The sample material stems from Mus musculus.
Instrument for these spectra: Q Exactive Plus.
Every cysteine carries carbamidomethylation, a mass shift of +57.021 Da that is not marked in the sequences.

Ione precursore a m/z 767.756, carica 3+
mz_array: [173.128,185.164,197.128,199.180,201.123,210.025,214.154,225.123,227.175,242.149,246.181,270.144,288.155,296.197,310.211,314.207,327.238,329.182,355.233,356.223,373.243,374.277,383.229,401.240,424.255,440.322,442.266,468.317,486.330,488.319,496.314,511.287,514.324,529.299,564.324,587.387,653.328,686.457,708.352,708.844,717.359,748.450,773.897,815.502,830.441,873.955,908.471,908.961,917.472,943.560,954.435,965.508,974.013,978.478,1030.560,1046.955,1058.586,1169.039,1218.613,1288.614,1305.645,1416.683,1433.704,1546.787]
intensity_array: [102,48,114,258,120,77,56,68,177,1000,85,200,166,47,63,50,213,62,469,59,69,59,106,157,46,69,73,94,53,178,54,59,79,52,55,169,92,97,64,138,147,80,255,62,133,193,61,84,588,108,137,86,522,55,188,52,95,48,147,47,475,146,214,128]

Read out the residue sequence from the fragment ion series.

Charge 3+ and m/z 767.756 put the neutral mass of the precursor at 2300.246 Da.

Start at 19.018 (water plus a proton) and follow the y series from the C-terminus:
y2 246.181: +227.163 = a mass that would fit K + V
y3 374.277: +128.096 = K
y4 488.319: +114.042 = N
y5 587.387: +99.068 = V
y6 686.457: +99.070 = V
y7 815.502: +129.045 = E
y8 943.560: +128.058 = Q
y9 1058.586: +115.026 = D
y10 1218.613: +160.027 = C(+57.02)
y11 1305.645: +87.032 = S
y12 1433.704: +128.059 = Q
y13 1546.787: +113.083 = L/I
Last y ion to whole peptide (MH+): 754.47 = residues left unassigned

b ladder as read from the N-terminus, with a proton (1.007) as the base:
b ion 242.149: +241.142 = a mass that would fit L/I + Q
b ion 355.233: +113.084 = L/I
b ion 468.317: +113.084 = L/I

b 468.317 plus y 1546.787 differs from the neutral mass plus two protons by 287.16 = a mass that would fit M + R

Combined: {241.142}LL{287.16}LQSCDQEVVNK{227.163}. These steps give only the mass of each gap. Any L could be I.

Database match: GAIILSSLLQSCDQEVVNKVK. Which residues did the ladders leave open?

GAI accounts for the 241.142 gap (calc. 241.143).
SSL accounts for the 287.16 gap (calc. 287.148).
VK accounts for the 227.163 gap (calc. 227.163).
The peptide's calculated mass is 2300.241 Da.

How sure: confident, 99%
What each peak is: 246.181 (y2), 374.277 (y3), 488.319 (y4), 587.387 (y5), 686.457 (y6), 815.502 (y7), 943.560 (y8), 1058.586 (y9), 1218.613 (y10), 1305.645 (y11), 653.328 (y11 2+), 1433.704 (y12), 717.359 (y12 2+), 1546.787 (y13), 773.897 (y13 2+), 830.441 (y14 2+), 873.955 (y15 2+), 917.472 (y16 2+), 974.013 (y17 2+), 1030.560 (y18 2+), 242.149 (b3), 355.233 (b4), 468.317 (b5), 1288.614 (y11-NH3), 1416.683 (y12-NH3), 708.352 (y12-H2O 2+), 708.844 (y12-NH3 2+), 908.471 (y16-H2O 2+), 908.961 (y16-NH3 2+), 965.508 (y17-NH3 2+), 214.154 (a3), 327.238 (a4), 440.322 (a5), 173.128 (internal-LS-CO), 199.180 (internal-II-CO), 201.123 (internal-LS), 227.175 (internal-II), 270.144 (internal-LSS-H2O), 288.155 (internal-LSS), 296.197 (internal-ILS-H2O), 314.207 (internal-ILS), 329.182 (internal-LQS), 401.240 (internal-ILSS), 442.266 (internal-SLLQ)